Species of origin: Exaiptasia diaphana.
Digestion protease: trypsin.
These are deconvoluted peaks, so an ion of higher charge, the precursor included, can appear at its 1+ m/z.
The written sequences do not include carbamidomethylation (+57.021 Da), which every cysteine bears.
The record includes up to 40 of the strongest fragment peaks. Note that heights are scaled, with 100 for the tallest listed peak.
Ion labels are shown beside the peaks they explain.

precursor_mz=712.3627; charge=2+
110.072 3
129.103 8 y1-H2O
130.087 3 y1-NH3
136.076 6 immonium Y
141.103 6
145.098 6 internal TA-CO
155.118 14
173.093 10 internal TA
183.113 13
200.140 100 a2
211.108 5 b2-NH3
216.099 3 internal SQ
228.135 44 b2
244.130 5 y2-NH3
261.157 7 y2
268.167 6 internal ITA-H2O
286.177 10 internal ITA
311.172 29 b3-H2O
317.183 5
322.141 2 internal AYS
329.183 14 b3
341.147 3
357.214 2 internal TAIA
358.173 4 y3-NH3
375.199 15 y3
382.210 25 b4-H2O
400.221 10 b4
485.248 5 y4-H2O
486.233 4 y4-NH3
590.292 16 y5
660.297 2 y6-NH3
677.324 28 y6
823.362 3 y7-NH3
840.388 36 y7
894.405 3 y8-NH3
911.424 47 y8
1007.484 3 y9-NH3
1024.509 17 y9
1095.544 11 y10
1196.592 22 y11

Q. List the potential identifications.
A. NITAIAYSSQNNK
Confidence: 99%